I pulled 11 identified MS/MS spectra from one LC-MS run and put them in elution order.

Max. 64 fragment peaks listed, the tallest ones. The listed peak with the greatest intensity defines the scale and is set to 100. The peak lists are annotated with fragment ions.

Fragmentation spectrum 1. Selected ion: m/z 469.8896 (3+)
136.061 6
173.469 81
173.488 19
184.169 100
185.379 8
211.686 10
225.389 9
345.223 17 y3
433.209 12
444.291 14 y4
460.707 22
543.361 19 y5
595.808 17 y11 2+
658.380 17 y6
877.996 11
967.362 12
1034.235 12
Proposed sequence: GC(+57.02)NSHGHDVVLGR (90%)
Mods: carbamidomethylation on C2

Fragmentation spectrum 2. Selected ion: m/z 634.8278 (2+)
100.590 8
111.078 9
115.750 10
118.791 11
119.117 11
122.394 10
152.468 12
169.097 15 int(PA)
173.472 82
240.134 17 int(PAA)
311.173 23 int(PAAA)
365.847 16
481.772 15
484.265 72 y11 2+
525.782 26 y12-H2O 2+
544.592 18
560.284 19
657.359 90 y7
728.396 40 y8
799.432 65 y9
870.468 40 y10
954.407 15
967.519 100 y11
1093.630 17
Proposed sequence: EATPAAAPAAAEAK (90%)
Mods: none

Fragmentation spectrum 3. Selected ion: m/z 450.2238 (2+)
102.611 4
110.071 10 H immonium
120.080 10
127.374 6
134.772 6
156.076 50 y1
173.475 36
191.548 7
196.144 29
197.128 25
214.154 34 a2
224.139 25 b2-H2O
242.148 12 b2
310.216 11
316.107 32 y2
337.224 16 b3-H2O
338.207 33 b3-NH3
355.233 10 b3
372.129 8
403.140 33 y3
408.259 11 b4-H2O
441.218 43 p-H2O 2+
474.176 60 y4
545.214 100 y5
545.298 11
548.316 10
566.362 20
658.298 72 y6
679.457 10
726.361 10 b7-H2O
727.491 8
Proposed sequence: QLLAASC(+57.02)H (99%)
Mods: carbamidomethylation on C7

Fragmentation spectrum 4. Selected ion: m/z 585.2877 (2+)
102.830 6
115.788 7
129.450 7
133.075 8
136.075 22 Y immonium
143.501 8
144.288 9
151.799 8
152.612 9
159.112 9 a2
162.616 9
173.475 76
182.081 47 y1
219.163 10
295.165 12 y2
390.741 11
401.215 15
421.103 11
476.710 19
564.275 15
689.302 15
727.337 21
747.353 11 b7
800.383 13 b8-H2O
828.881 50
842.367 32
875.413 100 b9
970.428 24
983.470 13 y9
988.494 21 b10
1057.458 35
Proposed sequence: VSTDKDTAGLY (85%)
Mods: none

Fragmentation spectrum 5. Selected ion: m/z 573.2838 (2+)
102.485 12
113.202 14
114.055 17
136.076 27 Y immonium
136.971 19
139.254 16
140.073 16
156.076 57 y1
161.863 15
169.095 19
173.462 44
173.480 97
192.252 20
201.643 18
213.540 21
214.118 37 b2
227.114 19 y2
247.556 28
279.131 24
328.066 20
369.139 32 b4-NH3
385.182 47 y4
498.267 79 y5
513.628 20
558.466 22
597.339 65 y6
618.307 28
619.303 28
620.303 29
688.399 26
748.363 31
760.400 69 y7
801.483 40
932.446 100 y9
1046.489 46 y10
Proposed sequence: VNGDYVLASAH (99%)
Mods: none

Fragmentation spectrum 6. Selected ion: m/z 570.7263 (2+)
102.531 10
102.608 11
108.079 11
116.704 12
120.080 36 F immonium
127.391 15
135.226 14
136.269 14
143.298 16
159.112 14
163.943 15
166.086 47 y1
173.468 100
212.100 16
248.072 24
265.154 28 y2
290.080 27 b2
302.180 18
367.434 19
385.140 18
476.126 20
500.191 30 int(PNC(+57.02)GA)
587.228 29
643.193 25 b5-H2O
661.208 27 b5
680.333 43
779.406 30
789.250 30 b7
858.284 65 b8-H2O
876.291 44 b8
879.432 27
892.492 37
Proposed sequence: EC(+57.02)PNC(+57.02)GASVF (99%)
Mods: carbamidomethylation on C2 and carbamidomethylation on C5

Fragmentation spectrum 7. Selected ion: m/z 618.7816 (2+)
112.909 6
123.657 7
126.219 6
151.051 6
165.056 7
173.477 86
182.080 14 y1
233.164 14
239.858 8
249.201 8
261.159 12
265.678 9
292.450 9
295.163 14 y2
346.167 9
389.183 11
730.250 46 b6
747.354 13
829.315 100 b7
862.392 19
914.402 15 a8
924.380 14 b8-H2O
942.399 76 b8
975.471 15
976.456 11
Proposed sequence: THSDC(+57.02)EVILY (85%)
Mods: carbamidomethylation on C5

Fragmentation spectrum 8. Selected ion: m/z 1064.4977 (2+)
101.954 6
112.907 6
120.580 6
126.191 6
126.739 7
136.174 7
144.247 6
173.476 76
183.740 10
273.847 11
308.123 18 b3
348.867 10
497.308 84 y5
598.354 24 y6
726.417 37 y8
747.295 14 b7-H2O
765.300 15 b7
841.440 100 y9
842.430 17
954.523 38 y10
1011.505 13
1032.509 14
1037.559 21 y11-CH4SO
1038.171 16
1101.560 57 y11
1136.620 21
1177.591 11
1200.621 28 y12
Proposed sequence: YGSVENDYVM(+15.99)LN(+0.98)GATPGPVK (90%)
Mods: oxidation on M10 and deamidation on N12

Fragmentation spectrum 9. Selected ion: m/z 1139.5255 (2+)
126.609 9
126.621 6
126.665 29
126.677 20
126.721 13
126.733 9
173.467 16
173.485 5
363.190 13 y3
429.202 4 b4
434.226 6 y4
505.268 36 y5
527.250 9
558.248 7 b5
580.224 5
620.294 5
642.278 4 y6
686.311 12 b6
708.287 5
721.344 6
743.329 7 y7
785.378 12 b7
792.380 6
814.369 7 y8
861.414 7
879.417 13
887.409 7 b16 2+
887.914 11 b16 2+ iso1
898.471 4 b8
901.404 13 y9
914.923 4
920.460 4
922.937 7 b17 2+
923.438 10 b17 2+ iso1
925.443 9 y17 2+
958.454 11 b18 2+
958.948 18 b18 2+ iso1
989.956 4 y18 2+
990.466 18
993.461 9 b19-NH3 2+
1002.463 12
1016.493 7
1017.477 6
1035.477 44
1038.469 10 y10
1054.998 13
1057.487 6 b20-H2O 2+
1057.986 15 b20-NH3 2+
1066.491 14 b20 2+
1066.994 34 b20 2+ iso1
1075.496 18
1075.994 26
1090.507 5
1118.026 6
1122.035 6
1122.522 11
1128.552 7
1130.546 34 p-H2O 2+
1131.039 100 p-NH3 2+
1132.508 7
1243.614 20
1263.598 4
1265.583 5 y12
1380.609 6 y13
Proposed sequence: VAEEEQVLDNLHSATDAASEK with a sodium ion in place of a proton (+21.982 Da); the site is not settled (90%)

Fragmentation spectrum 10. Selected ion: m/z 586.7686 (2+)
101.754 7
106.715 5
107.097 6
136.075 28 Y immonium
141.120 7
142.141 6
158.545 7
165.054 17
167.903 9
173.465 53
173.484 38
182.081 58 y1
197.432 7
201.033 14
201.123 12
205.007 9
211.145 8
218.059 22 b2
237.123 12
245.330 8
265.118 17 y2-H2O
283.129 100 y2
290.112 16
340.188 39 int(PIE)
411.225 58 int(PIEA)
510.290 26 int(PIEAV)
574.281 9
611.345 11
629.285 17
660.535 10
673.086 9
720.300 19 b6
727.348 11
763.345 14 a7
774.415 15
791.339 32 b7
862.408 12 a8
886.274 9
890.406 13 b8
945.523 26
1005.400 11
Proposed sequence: GC(+57.02)YPIEAVTY (99%)
Mods: carbamidomethylation on C2

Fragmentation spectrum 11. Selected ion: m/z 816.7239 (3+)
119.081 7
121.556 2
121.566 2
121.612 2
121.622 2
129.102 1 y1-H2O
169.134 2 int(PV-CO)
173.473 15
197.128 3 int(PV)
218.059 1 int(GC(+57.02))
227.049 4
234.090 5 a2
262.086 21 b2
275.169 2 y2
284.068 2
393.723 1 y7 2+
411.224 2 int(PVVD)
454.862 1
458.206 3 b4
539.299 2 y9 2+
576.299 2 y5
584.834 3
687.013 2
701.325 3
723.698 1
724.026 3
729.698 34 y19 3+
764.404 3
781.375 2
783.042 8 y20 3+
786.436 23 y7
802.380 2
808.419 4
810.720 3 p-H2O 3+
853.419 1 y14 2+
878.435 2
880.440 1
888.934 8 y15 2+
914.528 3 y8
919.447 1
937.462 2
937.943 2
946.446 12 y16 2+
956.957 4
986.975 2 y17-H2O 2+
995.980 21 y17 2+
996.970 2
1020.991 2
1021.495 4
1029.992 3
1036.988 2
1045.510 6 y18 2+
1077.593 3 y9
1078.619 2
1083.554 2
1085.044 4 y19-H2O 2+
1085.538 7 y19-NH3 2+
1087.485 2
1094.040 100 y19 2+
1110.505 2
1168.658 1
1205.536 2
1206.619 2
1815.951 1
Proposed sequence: TC(+57.02)PVVDAGC(+57.02)LFEYKPLTAEQK with a sodium ion in place of a proton (+21.982 Da) (unlocalised) (90%)

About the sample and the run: The origin of the sample is Schizosaccharomyces japonicus. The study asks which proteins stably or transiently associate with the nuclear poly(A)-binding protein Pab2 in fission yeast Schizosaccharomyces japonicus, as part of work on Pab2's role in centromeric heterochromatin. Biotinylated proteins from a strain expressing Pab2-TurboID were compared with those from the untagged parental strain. Cells lysed in RIPA buffer; biotinylated proteins captured on streptavidin beads, trypsin-digested, desalted on SOLAµ plates; label-free nanoLC-MS/MS (Easy-nLC 1200, 60-min C18 gradient) on Orbitrap Fusion; MaxQuant search. Sample details: material: vegetative cells; genotype: parental strain (untagged); treatment: no bait (parental control); extract: streptavidin enrichment of biotinylated proteins. Digest: trypsin. The mass spectrometer used was Orbitrap Fusion, with HCD as the fragmentation method.